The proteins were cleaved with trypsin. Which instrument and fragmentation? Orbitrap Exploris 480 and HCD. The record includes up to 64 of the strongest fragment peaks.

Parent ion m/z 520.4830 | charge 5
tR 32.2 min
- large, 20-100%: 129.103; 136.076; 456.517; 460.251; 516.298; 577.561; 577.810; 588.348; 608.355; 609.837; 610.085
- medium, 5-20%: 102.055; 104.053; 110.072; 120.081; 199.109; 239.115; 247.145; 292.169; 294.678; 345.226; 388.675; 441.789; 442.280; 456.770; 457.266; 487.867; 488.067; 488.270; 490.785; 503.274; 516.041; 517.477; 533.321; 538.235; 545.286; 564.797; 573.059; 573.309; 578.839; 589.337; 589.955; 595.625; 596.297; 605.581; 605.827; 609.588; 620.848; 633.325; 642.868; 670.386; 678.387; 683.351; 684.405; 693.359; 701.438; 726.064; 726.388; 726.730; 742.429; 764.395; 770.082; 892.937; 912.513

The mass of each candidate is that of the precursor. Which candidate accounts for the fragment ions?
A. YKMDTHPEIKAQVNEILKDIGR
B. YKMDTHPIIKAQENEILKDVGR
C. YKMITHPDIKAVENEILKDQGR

Choice A, YKMDTHPEIKAQVNEILKDIGR. Looking at matched b and y ions, we get 17 for A, 5 for B and 2 for C.

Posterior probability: 0.99
Peaks accounted for: {"345.23": "y3", "460.25": "y4", "588.35": "y5", "294.68": "y5^2", "701.44": "y6", "578.84": "y10^2", "642.87": "y11^2", "678.39": "y12^2", "742.43": "y13^2", "608.36": "y16^3", "726.06": "y19^3", "487.87": "y21^5", "292.17": "b2", "538.24": "b4", "388.68": "b6^2", "892.94": "b15^2", "595.63": "b15^3", "633.33": "b16^3", "684.41": "y6-17", "102.06": "immonium E", "104.05": "immonium M", "110.07": "immonium H", "136.08": "immonium Y", "488.07": "y21^5 isotope", "488.27": "y21^5 2nd isotope"}